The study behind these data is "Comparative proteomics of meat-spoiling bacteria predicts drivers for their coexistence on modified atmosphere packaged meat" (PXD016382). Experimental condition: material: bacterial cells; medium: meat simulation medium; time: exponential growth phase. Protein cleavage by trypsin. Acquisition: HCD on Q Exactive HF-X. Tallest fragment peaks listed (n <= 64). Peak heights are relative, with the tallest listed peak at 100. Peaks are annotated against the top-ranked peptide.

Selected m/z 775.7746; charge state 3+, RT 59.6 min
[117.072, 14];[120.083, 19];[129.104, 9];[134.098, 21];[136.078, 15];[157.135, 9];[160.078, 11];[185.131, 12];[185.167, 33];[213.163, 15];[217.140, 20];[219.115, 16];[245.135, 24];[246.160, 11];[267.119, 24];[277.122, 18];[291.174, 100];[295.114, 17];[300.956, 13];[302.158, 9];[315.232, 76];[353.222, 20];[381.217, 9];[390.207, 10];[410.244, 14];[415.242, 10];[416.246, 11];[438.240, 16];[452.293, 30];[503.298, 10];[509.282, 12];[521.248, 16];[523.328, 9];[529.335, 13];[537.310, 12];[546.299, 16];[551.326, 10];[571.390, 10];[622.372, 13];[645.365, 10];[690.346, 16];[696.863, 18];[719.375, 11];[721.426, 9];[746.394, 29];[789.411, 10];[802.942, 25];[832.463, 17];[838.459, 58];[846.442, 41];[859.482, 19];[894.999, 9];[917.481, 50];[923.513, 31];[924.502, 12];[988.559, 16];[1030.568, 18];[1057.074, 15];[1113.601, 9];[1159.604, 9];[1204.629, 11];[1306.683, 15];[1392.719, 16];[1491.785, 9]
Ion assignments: 246.160 = y2 +AR, 503.298 = y4 +KE, 719.375 = y6 +TD, 832.463 = y7 +I, 988.559 = y9 +GV, 1204.629 = y11 +SE, 1392.719 = y13 +ST, 696.863 = y13++, 1491.785 = y14 +V, 746.394 = y14++, 802.942 = y15++ +I, 838.459 = y16++ +A, 894.999 = y17++ +I, 923.513 = y18++ +G, 1057.074 = y21++ +N[Ammonia-loss]GL, 1113.601 = y22++ +L, 213.163 = b2 +VL, 537.310 = b6, 721.426 = b8 +IA, 185.167 = a2, 381.217 = internal LN[Ammonia-loss]GL
Best match: VLN[Ammonia-loss]GLGIAIVSTSEGVITDKEAR - favoured, 70% or none of these - outside chance, 30%